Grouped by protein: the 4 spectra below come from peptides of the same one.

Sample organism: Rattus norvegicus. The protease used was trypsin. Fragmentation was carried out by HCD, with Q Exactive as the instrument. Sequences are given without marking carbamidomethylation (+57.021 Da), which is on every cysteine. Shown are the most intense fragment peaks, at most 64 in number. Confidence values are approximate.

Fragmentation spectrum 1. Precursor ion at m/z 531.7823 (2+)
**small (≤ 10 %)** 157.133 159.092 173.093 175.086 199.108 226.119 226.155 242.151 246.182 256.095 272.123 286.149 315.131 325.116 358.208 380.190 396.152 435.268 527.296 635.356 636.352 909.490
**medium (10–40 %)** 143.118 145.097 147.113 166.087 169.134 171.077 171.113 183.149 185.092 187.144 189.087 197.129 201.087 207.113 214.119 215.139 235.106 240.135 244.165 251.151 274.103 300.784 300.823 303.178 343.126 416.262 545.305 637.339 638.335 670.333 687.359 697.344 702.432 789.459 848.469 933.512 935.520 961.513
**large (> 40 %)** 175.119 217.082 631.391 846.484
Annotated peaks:
175.119,y(1)
189.087,a(2)
217.082,b(2)
256.095,b(3)-H2O
274.103,b(3)
343.126,b(4)-H2O
435.268,y(3)
631.391,y(5)
702.432,y(6)
789.459,y(7)
846.484,y(8)
961.513,y(9)
Best hit: TDGSAPVFIR
Match confidence: 0.99

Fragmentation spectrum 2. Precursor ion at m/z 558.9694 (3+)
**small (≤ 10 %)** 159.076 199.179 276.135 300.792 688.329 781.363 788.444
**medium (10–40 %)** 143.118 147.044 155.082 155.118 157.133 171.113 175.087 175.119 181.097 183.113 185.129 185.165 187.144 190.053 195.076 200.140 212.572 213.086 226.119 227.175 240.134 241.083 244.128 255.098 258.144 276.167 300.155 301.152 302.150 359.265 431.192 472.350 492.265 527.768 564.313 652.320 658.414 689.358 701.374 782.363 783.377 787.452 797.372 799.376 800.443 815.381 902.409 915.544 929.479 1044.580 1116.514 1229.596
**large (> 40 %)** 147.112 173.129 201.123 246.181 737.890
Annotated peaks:
147.112,y(1)
173.129,a(2)
183.113,b(2)-H2O
201.123,b(2)
246.181,y(2)
300.155,GEL internal
302.150,PGF internal
359.265,y(3)
431.192,PGFE internal
472.350,y(4)
492.265,y(13)(3+)
658.414,y(6)
688.329,PGFEEK internal
689.358,y(12)(2+)
737.890,y(13)(2+)
787.452,y(7)
915.544,y(8)
1044.580,y(9)
Best hit: VTPGFEEKEGELLVK
Match confidence: 0.99

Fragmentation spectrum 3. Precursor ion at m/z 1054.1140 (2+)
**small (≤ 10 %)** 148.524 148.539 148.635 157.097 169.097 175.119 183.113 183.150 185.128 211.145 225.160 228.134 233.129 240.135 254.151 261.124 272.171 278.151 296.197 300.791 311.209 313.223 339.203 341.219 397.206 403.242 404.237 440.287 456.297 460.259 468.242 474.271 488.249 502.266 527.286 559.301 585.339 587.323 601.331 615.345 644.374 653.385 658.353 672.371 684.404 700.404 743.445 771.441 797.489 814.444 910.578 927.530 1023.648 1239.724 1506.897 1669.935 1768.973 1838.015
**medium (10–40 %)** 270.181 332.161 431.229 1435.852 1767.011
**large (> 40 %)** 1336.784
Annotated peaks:
157.097,b(2)
169.097,AP internal
175.119,y(1)
183.150,IP-CO internal
185.128,LA internal
211.145,IP internal
233.129,PY-CO internal
261.124,PY internal
270.181,b(3)
272.171,y(2)
313.223,a(4)
332.161,APY internal
341.219,b(4)
431.229,PYAV internal
456.297,y(4)
585.339,y(5)
601.331,b(6)
644.374,a(7)
653.385,PSELLL internal
672.371,b(7)
684.404,y(6)
743.445,a(8)
771.441,b(8)
797.489,y(7)
910.578,y(8)
1023.648,y(9)
1239.724,y(11)
1336.784,y(12)
1435.852,y(13)
1506.897,y(14)
1669.935,y(15)
1767.011,y(16)
Best hit: GVLAPYAVPSELLLVEAIPR
Match confidence: 0.99

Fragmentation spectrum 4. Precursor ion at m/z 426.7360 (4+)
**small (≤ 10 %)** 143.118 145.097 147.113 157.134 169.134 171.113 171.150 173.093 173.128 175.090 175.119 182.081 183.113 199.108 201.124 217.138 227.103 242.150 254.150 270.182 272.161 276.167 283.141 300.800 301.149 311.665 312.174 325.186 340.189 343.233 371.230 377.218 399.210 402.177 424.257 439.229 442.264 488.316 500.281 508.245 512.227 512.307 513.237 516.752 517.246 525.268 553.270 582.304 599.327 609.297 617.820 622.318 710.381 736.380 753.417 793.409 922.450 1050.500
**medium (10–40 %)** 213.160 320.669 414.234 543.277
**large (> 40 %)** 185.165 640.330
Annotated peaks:
173.128,a(2)
175.119,y(1)
183.113,b(2)-H2O
201.124,b(2)
254.150,b(3)-H2O
272.161,b(3)
343.233,a(4)
371.230,b(4)
399.210,y(3)
516.752,y(9)-H2O(2+)
517.246,y(9)-NH3(2+)
582.304,y(10)(2+)
599.327,y(5)
617.820,y(11)(2+)
736.380,y(6)
793.409,y(7)
922.450,y(8)
1050.500,y(9)
Best hit: VTAVVALQEGHSLSHR
Match confidence: 0.99

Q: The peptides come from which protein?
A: Acyl-CoA synthetase family member 3 (Acsf3, D3ZUX7).

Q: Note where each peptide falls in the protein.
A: TDGSAPVFIR (123-132), VTPGFEEKEGELLVK (495-509), VTAVVALQEGHSLSHR (597-612), GVLAPYAVPSELLLVEAIPR (620-639).

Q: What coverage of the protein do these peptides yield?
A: The coverage comes to 61 of 666 residues, or 9%.